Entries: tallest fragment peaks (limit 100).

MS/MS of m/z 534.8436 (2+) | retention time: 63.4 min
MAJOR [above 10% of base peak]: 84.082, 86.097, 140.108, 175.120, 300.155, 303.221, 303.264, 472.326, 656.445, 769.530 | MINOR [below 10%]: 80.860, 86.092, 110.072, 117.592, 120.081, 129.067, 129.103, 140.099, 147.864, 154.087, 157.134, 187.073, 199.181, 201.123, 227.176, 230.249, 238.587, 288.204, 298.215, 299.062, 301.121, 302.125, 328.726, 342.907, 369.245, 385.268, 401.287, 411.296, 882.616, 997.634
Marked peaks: y1 (175.12); y2 (288.20); y3 (401.29); y4 (472.33); y5 (656.45); y5++ (328.73); y6 (769.53); y6++ (385.27); y7 (882.62); y8 (997.63); b2 (187.07); b3 (300.16); internal IL-CO (199.18); internal IL (227.18); internal LK[Propionyl] (298.22); internal ILK[Propionyl] (411.30); imm. L/I (86.10)
Likeliest peptide: ADILK[Propionyl]ALIR 90%
PTMs: propionylation on K5
Formula: C49H89N13O13
Error: +2.2 ppm
Bond coverage: 8 of 8
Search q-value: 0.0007
Source protein: Ankyrin repeat and SOCS box protein 1 (ASB1, Q9Y576)
Residues: 157-165
Observed mass: 1067.673 Da
Order taken from the database: none

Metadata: Source species: Homo sapiens. Recorded for this sample: strain: U2OS; material: cells (histone gel bands from total extract). Proteolysis: trypsin. Fragment spectra were generated by HCD and measured on Q Exactive HF.